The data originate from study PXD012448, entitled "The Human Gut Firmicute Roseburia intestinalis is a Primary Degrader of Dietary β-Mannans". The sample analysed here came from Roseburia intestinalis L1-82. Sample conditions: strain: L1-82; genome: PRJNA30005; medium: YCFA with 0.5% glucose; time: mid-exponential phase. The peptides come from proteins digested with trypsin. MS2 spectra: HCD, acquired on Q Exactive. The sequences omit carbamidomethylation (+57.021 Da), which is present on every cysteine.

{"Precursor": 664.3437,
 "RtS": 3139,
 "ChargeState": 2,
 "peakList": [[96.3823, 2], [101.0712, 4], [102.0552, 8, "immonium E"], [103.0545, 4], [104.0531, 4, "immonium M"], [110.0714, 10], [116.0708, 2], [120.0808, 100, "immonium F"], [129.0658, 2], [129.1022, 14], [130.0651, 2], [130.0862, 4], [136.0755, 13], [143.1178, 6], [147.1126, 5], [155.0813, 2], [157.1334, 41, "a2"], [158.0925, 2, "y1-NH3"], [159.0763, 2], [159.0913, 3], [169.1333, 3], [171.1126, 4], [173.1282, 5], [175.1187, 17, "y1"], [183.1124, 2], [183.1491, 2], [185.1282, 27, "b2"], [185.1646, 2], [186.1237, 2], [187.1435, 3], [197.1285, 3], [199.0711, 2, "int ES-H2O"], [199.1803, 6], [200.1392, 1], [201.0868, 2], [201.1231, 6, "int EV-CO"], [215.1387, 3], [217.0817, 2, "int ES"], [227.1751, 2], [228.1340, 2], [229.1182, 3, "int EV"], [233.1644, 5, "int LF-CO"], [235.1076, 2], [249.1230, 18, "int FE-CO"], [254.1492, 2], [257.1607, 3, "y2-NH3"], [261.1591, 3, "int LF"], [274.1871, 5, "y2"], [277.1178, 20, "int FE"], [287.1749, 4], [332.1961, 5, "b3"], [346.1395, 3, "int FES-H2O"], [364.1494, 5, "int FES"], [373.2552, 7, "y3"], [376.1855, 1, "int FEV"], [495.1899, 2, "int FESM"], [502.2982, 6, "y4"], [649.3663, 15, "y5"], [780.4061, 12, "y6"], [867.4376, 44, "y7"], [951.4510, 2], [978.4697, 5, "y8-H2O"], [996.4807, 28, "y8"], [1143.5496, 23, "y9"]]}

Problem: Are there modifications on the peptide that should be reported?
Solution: The answer is no.

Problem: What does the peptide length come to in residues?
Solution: The peptide is 11 residues long.

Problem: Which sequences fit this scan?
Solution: {"ALFESMFEVVR": "99%"}